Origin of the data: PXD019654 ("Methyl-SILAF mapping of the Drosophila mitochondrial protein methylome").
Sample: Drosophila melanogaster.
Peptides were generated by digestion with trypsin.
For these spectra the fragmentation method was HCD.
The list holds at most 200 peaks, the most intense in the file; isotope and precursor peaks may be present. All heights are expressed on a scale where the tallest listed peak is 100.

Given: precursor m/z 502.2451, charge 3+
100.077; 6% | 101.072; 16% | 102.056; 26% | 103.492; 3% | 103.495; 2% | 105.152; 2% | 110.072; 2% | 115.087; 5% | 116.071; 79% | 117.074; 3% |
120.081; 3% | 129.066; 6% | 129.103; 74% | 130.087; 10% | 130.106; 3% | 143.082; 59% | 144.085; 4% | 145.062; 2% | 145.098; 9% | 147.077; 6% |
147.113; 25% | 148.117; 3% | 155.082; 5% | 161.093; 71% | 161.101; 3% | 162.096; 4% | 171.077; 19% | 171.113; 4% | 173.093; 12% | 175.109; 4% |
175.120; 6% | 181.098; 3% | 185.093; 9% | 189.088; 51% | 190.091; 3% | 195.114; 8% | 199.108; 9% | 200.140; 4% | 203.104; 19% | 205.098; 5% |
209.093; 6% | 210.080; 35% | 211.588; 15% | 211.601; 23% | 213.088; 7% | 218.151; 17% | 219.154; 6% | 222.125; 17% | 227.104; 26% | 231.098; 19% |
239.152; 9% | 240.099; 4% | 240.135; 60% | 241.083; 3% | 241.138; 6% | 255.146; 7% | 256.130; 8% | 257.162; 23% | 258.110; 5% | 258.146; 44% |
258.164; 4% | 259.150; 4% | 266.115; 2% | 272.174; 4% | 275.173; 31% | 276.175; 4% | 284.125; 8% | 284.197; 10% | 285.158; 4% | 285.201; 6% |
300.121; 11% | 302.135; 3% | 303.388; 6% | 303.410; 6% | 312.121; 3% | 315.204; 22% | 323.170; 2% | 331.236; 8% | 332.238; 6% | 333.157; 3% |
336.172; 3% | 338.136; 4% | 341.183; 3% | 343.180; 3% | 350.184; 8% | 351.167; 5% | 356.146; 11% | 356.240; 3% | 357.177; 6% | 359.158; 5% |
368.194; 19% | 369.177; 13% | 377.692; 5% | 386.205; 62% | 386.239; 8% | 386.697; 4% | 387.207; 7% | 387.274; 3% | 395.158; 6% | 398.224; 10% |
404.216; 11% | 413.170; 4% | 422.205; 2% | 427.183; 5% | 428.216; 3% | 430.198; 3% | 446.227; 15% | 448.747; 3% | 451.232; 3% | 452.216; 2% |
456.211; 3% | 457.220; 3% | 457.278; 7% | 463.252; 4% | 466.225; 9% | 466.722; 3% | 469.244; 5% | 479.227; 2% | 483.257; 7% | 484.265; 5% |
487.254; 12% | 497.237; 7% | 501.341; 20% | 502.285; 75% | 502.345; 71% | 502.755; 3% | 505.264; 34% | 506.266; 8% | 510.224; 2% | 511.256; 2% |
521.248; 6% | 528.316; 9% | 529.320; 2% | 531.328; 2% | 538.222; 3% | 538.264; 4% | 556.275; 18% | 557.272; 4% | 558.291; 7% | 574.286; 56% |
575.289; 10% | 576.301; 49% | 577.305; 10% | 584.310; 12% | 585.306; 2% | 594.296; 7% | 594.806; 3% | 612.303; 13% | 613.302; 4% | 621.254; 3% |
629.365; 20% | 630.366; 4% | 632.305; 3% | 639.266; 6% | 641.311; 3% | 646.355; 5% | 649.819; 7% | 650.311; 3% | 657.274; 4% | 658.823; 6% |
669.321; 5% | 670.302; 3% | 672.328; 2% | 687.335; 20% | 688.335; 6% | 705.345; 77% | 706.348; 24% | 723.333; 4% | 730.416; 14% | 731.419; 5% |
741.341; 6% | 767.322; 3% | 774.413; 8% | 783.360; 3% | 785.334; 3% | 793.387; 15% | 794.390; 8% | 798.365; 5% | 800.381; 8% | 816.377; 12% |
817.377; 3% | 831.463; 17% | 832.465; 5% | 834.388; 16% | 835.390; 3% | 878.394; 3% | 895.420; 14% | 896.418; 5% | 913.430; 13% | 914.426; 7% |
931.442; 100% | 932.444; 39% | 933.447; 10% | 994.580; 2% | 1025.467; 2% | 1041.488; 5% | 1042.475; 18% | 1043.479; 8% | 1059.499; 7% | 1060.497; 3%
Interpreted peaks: 101.07 imm Q | 102.06 imm E | 129.10 y1-H2O | 130.09 y1-NH3 | 130.11 y1-H2O 13C | 145.10 internal AT-CO | 147.11 y1 | 148.12 y1 13C | 155.08 internal AT-H2O | 161.09 a2 | 162.10 a2 13C | 171.08 b2-H2O | 173.09 internal AT | 189.09 b2 | 190.09 b2 13C | 199.11 internal PE-CO | 203.10 internal TE-CO | 209.09 internal PE-H2O | 213.09 internal TE-H2O | 227.10 internal PE | 231.10 internal TE | 240.10 internal EQ-H2O | 257.16 y2-H2O | 258.11 internal EQ | 258.15 y2-NH3 | 258.16 y2-H2O 13C | 259.15 y2-NH3 13C | 275.17 y2 | 276.18 y2 13C | 284.13 internal EAT-H2O | 300.12 b3-H2O | 302.14 internal EAT | 336.17 b6++ | 338.14 internal PEE-H2O | 356.15 internal PEE | 359.16 internal TEQ | 386.21 y3-H2O | 387.21 y3-H2O 13C | 404.22 y3 | 427.18 internal PEEA | 428.22 b4-H2O | 430.20 internal ATEQ | 446.23 b4 | 456.21 b8-H2O++ | 457.22 y8-H2O++ | 466.23 y8++ | 483.26 internal EKQP | 487.25 y4-H2O | 505.26 y4 | 506.27 y4 13C | 521.25 y9-H2O++ | 556.28 b5-H2O | 558.29 y5-H2O | 574.29 b5 | 575.29 b5 13C | 576.30 y5 | 577.31 y5 13C | 594.30 y10++ | 649.82 y11-H2O++ | 650.31 y11-NH3++ | 657.27 internal PEEATE | 658.82 y11++ | 687.34 y6-H2O | 688.34 y6-H2O 13C | 705.35 y6 | 706.35 y6 13C | 783.36 b7-NH3 | 800.38 b7 | 816.38 y7-H2O | 817.38 y7-H2O 13C | 834.39 y7 | 835.39 y7 13C | 913.43 y8-H2O | 914.43 y8-H2O 13C | 931.44 y8 | 932.44 y8 13C | 933.45 y8 13C2 | 1041.49 y9-H2O | 1042.48 y9-NH3 | 1043.48 y9-NH3 13C | 1059.50 y9 | 1060.50 y9 13C
Possible peptides:
* STEKQPEEATEQK: 99%
Modified residues: none; Elemental formula: C61H101N17O27; Theoretical neutral mass: 1503.7053 Da; Error: +5.4 ppm; Share of listed intensity explained: 55%; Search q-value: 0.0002; Observed mass: 1503.713 Da; Cleavage: one end was not made by the enzyme